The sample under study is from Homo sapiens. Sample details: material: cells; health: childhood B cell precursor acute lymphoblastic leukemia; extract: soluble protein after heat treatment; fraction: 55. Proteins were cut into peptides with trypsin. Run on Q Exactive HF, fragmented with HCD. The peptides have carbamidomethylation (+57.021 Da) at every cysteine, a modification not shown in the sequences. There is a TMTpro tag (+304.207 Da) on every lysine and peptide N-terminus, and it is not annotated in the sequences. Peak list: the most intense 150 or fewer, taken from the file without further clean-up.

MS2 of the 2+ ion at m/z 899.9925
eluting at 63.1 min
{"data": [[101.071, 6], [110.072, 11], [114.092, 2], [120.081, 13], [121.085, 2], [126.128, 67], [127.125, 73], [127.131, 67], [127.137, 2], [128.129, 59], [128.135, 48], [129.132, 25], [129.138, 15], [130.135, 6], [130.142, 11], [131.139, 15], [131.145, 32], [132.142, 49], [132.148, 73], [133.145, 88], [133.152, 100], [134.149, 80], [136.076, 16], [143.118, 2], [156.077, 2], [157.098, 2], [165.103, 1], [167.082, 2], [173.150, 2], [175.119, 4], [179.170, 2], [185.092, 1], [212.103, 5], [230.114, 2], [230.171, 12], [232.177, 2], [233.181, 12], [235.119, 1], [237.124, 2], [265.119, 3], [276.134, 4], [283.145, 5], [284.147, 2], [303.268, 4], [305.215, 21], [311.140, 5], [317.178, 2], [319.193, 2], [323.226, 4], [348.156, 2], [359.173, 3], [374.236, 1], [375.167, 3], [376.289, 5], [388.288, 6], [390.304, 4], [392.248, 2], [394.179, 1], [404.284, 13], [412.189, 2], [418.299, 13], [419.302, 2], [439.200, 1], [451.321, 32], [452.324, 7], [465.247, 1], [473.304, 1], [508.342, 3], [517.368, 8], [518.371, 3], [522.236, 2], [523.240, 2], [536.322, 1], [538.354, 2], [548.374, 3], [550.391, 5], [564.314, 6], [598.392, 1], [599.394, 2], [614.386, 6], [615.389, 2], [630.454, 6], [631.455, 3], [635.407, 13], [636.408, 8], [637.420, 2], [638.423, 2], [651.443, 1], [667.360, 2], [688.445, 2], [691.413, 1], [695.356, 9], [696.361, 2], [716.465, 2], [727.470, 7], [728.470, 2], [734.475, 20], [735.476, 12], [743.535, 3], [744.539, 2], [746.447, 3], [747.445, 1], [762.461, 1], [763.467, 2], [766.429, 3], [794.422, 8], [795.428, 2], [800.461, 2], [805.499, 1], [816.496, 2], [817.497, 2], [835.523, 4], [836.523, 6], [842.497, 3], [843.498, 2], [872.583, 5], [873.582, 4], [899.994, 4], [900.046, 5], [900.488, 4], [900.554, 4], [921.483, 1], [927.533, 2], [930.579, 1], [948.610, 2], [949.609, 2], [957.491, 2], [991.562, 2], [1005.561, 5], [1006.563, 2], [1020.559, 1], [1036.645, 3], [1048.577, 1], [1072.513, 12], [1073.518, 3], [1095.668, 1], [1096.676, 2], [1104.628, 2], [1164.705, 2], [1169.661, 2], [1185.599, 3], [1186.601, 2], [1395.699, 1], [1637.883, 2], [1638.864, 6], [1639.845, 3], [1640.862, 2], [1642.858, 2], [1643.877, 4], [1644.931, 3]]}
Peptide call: VCMVYDLYK
Certainty: 99%
Elemental formula: C70[13C]14H133N13[15N]4O21S2
Monoisotopic mass: 1797.9654 Da
Share of listed intensity explained: 74%
Cleavages seen: 8 of 8
Taxon: Homo sapiens
Order not shown by the fragments: none
Fragment matches:
- reporter ion, 126.128
- reporter ion, 127.125
- reporter ion, 127.131
- reporter ion, 127.137
- reporter ion, 128.129
- reporter ion, 128.135
- reporter ion, 129.132
- reporter ion, 129.138
- reporter ion, 130.135
- reporter ion, 130.142
- reporter ion, 131.139
- reporter ion, 131.145
- reporter ion, 132.142
- reporter ion, 132.148
- reporter ion, 133.145
- reporter ion, 133.152
- reporter ion, 134.149
- Y immonium, 136.076
- tag ion, 305.215
- a1, 376.289
- int. MVY, 394.179
- b1, 404.284
- y1, 451.321
- y1 isotope, 452.324
- a2, 536.322
- b2, 564.314
- y2, 614.386
- y2 isotope, 615.389
- a3, 667.360
- b3, 695.356
- b3 isotope, 696.361
- y3, 727.470
- y3 isotope, 728.470
- a4, 766.429
- b4, 794.422
- b4 isotope, 795.428
- y4, 842.497
- y4 isotope, 843.498
- p²⁺, 899.994
- p²⁺ isotope, 900.488
- b5, 957.491
- y5, 1005.561
- y5 isotope, 1006.563
- b6, 1072.513
- b6 isotope, 1073.518
- y6, 1104.628
- b7, 1185.599
- b7 isotope, 1186.601
- y8, 1395.699